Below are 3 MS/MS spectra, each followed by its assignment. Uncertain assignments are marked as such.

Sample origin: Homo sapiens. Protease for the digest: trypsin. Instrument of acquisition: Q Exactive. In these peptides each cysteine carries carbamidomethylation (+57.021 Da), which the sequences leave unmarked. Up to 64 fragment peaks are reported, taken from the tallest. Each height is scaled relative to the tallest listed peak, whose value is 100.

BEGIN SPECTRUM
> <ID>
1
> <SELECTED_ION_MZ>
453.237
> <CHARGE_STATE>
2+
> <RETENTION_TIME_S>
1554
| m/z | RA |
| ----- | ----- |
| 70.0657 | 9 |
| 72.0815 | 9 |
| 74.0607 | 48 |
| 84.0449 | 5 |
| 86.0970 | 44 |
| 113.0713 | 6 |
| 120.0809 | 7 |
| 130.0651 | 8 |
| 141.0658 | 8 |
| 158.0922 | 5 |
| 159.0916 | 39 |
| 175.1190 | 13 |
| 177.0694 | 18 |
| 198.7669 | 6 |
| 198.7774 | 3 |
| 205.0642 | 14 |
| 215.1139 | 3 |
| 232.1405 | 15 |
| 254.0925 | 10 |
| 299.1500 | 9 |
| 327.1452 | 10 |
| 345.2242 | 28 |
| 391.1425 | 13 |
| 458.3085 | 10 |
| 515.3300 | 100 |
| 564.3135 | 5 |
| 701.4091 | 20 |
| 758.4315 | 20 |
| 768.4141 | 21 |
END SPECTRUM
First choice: M[+15.9949]GWGLLGR [0.99]
Formula: C40H64N12O10S
Monoisotopic mass: 904.4589 Da
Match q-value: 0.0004
Organism: Homo sapiens
Precursor neutral mass: 904.459 Da
Peptide ends: one end was not made by the enzyme
Residues whose order the peaks leave open: none
Ions assigned:
515.3300,y5
86.0970,immonium L/I
159.0916,immonium W
345.2242,y3
758.4315,y7
701.4091,y6
177.0694,a2
232.1405,y2
205.0642,b2
391.1425,b3
175.1190,y1
327.1452,b3-CH4SO
458.3085,y4
141.0658,b2-CH4SO
158.0922,y1-NH3
215.1139,y2-NH3

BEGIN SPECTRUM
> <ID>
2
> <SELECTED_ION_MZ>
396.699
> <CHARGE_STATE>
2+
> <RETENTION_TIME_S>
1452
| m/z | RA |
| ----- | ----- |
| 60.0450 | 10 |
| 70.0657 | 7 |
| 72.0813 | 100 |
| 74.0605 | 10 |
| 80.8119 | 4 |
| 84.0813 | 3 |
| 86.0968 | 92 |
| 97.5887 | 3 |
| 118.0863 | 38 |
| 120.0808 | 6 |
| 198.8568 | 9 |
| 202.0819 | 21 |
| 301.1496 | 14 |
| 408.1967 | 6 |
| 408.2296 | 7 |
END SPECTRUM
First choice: SNVCTLV [0.80]; something else [0.20]
Precursor neutral mass: 791.383 Da
Ions assigned:
72.0813,immonium V
86.0968,immonium L/I
118.0863,y1
202.0819,b2
301.1496,b3
74.0605,immonium T
60.0450,a1

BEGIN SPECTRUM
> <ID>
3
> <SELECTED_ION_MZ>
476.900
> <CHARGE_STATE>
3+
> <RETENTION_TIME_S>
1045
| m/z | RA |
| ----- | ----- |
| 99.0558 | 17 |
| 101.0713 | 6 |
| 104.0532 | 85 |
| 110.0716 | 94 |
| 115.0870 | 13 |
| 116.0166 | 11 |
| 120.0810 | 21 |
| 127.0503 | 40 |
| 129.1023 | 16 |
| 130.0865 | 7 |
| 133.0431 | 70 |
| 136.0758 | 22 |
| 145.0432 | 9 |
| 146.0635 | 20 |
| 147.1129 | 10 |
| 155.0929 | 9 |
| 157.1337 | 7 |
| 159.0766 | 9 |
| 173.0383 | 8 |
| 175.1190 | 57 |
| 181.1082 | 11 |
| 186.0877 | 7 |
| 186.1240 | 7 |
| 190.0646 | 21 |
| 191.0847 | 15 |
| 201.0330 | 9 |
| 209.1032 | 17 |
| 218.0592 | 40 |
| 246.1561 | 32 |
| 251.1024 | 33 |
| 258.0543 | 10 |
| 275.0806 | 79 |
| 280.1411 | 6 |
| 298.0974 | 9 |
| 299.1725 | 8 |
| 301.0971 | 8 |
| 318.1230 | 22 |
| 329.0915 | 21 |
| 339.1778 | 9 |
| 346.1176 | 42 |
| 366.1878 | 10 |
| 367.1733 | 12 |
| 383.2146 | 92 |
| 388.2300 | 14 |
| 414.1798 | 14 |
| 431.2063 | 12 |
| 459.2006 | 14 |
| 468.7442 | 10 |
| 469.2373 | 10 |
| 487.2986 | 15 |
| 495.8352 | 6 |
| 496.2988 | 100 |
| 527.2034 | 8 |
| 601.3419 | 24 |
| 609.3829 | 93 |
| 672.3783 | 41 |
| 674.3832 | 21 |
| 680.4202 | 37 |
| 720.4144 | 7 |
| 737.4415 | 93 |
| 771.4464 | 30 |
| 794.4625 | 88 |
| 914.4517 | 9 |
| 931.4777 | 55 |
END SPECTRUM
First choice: MSAAHCVANVNVR [0.99]
Formula: C57H97N21O18S2
Monoisotopic mass: 1427.6762 Da
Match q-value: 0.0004
Organism: Homo sapiens
Precursor neutral mass: 1427.678 Da
Peptide ends: one end was not made by the enzyme
Residues whose order the peaks leave open: M1-H5, N11-V12
Ions assigned:
110.0716,immonium H
104.0532,immonium M
133.0431,immonium C(cam)
175.1190,y1
931.4777,y8
672.3783,y6
771.4464,y7
601.3419,y5
191.0847,a2
487.2986,y4
388.2300,y3
367.1733,internal-SAAH
914.4517,y8-NH3
280.1411,internal-AAH